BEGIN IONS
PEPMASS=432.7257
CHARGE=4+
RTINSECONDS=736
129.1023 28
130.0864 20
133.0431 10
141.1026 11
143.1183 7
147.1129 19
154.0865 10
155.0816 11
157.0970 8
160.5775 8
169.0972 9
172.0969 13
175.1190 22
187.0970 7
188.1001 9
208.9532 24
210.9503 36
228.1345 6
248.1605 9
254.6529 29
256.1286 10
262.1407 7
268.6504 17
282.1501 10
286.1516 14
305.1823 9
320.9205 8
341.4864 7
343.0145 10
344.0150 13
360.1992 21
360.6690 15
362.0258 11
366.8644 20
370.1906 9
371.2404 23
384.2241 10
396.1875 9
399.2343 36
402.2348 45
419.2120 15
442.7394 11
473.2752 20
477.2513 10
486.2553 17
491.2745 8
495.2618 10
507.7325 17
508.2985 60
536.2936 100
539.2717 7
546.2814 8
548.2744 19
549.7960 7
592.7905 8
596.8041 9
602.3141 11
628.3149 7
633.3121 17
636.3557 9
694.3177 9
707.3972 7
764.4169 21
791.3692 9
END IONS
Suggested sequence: RELHPPATSHEAPGTK (firm)
Molecular formula: C74H118N24O24 | Monoisotopic mass: 1726.8751 Da | Explained intensity: 56% | Organism: Homo sapiens | Residues whose order the peaks leave open: R1-E2, P6-S9
Labelled peaks: 147.11 = y1+; 248.16 = y2+; 305.18 = y3+; 402.23 = y4+; 473.28 = y5+; 602.31 = y6+; 370.19 = y7++; 548.27 = y11++; 596.80 = y12++; 286.15 = b2+; 399.23 = b3+; 536.29 = b4+; 268.65 = b4++; 495.26 = b9++; 628.31 = b11++; 419.21 = b11+++; 129.10 = y1-H2O+; 130.09 = y1-NH3+; 384.22 = y4-H2O+; 228.13 = y5-H2O++; 539.27 = y11-H2O++; 442.74 = b8-H2O++; 486.26 = b9-H2O++; 371.24 = a3+; 508.30 = a4+; 141.10 = internal PA-CO; 155.08 = internal PG; 169.10 = internal PA; 256.13 = internal PGT

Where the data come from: The specimen is from Homo sapiens. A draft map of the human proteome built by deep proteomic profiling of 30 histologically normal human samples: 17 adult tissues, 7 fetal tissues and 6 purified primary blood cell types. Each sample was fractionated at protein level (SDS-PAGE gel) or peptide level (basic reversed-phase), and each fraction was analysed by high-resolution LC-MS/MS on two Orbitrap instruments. Sample conditions: clinical group: histologically normal; time: adult; material: CD4+ T cells; extract: basic reversed-phase peptide fractionation; method: basic reversed-phase fractionation, LTQ Orbitrap Elite; fraction: 24. The protease used was trypsin. Spectra were acquired by HCD fragmentation.